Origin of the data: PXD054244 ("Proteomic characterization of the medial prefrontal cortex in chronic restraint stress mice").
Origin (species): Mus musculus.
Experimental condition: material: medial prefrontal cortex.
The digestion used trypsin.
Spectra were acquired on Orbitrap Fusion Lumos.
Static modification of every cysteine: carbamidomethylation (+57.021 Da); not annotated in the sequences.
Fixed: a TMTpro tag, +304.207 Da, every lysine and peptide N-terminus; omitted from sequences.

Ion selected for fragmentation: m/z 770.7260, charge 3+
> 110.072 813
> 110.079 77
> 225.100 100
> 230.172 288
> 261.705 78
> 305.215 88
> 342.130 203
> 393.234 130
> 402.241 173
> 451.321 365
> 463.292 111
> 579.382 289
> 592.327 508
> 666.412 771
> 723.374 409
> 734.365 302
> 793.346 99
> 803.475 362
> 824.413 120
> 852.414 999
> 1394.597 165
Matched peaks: 451.321: y1; 579.382: y2; 666.412: y3; 803.475: y4; 402.241: y4 2+; 463.292: b2; 592.327: b3; 723.374: b4; 852.414: b5; 1394.597: b11; 393.234: y4-H2O 2+; 824.413: a5; 225.100: internal HS; 342.130: internal PED; 110.072: H immonium; 305.215: tag ion
Suggested sequence: SAEMEPEDSGGIHSQK, secure
Formula: C84[13C]14H158N22[15N]4O35S | Precursor error: +4.6 ppm | Bond coverage: 9 of 15 | Species: Mus musculus | Measured neutral mass: 2309.156 Da